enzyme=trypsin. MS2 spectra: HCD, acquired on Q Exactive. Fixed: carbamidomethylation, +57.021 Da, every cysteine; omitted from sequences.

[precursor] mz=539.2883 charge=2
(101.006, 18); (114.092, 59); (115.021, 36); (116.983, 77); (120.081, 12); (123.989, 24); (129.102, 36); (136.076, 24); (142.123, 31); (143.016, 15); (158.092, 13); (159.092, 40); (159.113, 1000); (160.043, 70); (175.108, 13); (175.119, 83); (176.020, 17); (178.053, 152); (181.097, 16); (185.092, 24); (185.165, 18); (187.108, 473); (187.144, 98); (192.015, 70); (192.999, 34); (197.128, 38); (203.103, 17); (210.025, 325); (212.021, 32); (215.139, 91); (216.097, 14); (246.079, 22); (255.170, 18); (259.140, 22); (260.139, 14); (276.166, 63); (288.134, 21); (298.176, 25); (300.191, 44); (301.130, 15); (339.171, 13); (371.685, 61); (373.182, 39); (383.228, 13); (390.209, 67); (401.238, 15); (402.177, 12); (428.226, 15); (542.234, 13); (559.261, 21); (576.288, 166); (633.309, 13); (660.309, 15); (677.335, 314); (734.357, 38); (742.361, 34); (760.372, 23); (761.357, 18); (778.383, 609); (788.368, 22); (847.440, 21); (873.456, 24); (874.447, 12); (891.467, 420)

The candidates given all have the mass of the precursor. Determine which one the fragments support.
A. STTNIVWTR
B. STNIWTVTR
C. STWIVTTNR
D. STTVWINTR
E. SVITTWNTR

(E)
Matched b and y ions by option: 2 for A, 2 for B, 2 for C, 3 for D and 11 for E.

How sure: 99%
Ions assigned:
159.113: a2
778.383: y6
187.108: b2
891.467: y7
677.335: y5
576.288: y4
187.144: internal IT-CO
215.139: internal IT
175.119: y1
390.209: y3
276.166: y2
300.191: b3
159.092: imm(W)
373.182: y3-NH3
197.128: internal IT-H2O
185.092: internal TT-H2O
873.456: y7-H2O
760.372: y6-H2O
259.140: y2-NH3
288.134: internal TW
559.261: y4-NH3
761.357: y6-NH3
203.103: internal TT
301.130: internal WN
660.309: y5-NH3
401.238: b4
260.139: internal TW-CO
216.097: internal NT
383.228: b4-H2O
175.108: internal TT-CO
339.171: y5++
158.092: y1-NH3
874.447: y7-NH3
402.177: internal TWN